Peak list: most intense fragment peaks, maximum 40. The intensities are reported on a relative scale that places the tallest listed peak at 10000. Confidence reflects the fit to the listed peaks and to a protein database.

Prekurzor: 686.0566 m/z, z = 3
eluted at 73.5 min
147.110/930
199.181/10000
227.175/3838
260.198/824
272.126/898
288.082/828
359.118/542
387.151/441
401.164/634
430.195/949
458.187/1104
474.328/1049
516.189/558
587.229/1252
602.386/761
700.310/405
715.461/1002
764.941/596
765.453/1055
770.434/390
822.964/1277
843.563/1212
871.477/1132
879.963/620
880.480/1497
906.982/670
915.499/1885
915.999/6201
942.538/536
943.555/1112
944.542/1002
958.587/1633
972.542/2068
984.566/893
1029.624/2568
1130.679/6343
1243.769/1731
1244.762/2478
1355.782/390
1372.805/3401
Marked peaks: y1 +K (147.110), y2 +I (260.198), y4 +TL (474.328), y5 +Q (602.386), y6 +I (715.461), y7 +K (843.563), y8 +D (958.587), y9 +A (1029.624), y10 +T (1130.679), y11 +I (1243.769), y12 +E (1372.805), y14(2+) +GV (764.941), y16(2+) +DD (879.963), y17(2+) +A (915.499), b2 +IL (227.175), y12-NH3 (1355.782), y16-NH3(2+) (871.477), y17-NH3(2+) (906.982), a2 (199.181), int. DGV (272.126), int. DDG (288.082), int. ADDG (359.118), int. DDGV (387.151), int. DGVE (401.164), y11 13C (1244.762)
Likeliest peptide: ILADDGVEITADKIQTLIK - near certain, 99%
PTMs: none
Elemental formula: C91H158N22O31
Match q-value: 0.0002
Protein: Large ribosomal subunit protein P1 (SMACR_05520, A0A8S8ZTY9)
Peptide ends: one end was not made by the enzyme

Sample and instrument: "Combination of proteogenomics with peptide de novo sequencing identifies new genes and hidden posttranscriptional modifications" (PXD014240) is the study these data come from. Taxonomy: Sordaria macrospora. The protease used was trypsin.